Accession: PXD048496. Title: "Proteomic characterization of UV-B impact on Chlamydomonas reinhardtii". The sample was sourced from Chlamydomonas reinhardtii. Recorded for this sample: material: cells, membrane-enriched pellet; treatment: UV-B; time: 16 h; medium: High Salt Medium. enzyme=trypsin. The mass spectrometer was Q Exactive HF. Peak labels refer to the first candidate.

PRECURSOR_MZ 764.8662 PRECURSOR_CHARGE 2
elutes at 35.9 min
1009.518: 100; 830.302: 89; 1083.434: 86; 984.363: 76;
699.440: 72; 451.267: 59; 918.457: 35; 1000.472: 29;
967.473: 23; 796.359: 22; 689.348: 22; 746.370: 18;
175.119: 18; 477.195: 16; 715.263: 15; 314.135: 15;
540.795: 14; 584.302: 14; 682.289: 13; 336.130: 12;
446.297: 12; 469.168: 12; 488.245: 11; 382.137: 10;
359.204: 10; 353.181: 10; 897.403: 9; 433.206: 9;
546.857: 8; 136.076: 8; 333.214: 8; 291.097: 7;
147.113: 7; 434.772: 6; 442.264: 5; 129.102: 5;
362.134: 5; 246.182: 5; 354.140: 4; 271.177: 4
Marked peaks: 129.102 is y1-H2O, 147.113 is y1, 246.182 is y2, 291.097 is b2, 333.214 is y3, 336.130 is internal SHE-H2O, 354.140 is internal SHE, 362.134 is b3, 382.137 is internal HED, 446.297 is y4, 469.168 is internal SHED, 540.795 is y10++, 584.302 is y11++, 699.440 is y7, 715.263 is b6, 830.302 is b7, 984.363 is b9, 1083.434 is b10
Candidate: [Formyl]-DFASHEDPGVLSVK
P(correct): 85%
Mods: formylation on the N-terminus
Chemical formula: C67H101N17O24
Matched intensity: 50%
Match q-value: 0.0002
Protein: Transaldolase (CHLRE_01g032650v5, A0A2K3E6V1)
Residues: 266-279
Neutral mass: 1527.718 Da
Residues whose order the peaks leave open: D1-F2, H5-E6, P8-G9